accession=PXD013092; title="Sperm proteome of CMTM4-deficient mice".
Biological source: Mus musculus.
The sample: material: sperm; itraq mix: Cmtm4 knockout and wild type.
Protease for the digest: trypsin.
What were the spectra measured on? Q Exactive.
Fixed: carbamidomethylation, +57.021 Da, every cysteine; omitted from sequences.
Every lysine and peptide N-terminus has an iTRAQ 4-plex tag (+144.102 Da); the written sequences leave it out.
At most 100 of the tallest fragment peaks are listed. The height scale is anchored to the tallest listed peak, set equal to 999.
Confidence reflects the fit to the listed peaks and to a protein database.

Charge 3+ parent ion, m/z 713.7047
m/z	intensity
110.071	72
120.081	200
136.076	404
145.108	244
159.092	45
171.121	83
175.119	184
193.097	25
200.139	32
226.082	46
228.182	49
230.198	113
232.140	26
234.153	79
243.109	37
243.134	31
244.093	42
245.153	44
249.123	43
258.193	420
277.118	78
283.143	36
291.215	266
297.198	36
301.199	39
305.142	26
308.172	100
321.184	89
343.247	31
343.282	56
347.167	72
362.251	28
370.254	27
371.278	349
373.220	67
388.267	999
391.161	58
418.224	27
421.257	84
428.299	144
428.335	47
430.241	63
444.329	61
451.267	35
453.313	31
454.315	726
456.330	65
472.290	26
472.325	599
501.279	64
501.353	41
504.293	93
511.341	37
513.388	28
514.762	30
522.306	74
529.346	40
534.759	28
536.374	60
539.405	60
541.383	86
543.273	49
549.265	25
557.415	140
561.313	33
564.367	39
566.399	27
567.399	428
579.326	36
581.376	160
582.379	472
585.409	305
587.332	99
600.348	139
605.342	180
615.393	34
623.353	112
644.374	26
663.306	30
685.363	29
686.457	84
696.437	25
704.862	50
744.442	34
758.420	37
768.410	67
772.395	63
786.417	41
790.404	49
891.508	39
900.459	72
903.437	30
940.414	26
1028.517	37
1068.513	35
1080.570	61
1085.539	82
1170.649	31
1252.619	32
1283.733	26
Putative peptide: YLTTYNQGYFENIPK
Probability: 0.99
Lower-ranked matches: none
Elemental formula: C95[13C]6H147N21[15N]2O28
Monoisotopic mass: 2138.0928 Da
Intensity explained: 32%
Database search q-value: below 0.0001
Precursor neutral mass: 2138.092 Da
Order taken from the database: none
Matched peaks: 291.215 -> y1+, 388.267 -> y2+, 501.353 -> y3+, 615.393 -> y4+, 744.442 -> y5+, 891.508 -> y6+, 308.172 -> b1+, 421.257 -> b2+, 522.306 -> b3+, 623.353 -> b4+, 786.417 -> b5+, 900.459 -> b6+, 1028.517 -> b7+, 1085.539 -> b8+, 504.293 -> b3-H2O+, 605.342 -> b4-H2O+, 768.410 -> b5-H2O+, 1068.513 -> b8-NH3+, 758.420 -> a5+, 391.161 -> int. FEN, 120.081 -> immonium F, 136.076 -> immonium Y, 145.108 -> whole tag